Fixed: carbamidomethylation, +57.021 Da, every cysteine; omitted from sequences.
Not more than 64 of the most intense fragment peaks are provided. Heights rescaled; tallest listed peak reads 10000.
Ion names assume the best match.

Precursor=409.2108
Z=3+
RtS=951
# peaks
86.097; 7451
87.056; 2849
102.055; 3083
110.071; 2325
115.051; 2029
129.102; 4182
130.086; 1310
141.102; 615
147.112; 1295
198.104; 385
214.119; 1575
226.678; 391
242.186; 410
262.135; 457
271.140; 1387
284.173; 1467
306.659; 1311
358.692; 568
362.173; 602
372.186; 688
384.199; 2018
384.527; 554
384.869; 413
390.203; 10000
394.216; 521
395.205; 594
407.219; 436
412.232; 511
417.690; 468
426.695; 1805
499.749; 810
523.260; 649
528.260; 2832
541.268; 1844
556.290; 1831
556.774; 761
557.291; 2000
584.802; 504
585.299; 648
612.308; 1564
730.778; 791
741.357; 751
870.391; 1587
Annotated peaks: 147.112 -> y1 +K, 284.173 -> y2 +H, 412.232 -> y3 +Q, 541.268 -> y4 +E, 271.140 -> y4^2, 612.308 -> y5 +A, 306.659 -> y5^2, 741.357 -> y6 +E, 870.391 -> y7 +E, 556.774 -> y8^2 +K[GG], 129.102 -> y1-H2O, 130.086 -> y1-NH3, 395.205 -> y3-NH3, 198.104 -> y3-NH3^2, 523.260 -> y4-H2O, 262.135 -> y4-H2O^2, 362.173 -> y6-H2O^2, 426.695 -> y7-H2O^2, 372.186 -> int K[GG]E, 86.097 -> imm(L/I), 102.055 -> imm(E), 110.071 -> imm(H)
Interpretation: LK[GG]EEAEQHK [high]
PTMs: a diglycine remnant of ubiquitin on K2
Chemical formula: C51H84N16O19
Theoretical neutral mass: 1224.6099 Da
Precursor mass error: +0.6 ppm
Cleavages seen: 8 of 8

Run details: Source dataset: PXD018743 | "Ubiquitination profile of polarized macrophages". Source species: Mus musculus. Sample conditions: material: macrophages; treatment: lipopolysaccharide; extract: K-ε-GG ubiquitin remnant peptide enrichment. Enzyme used for proteolysis: trypsin. Which instrument and fragmentation? Q Exactive and HCD.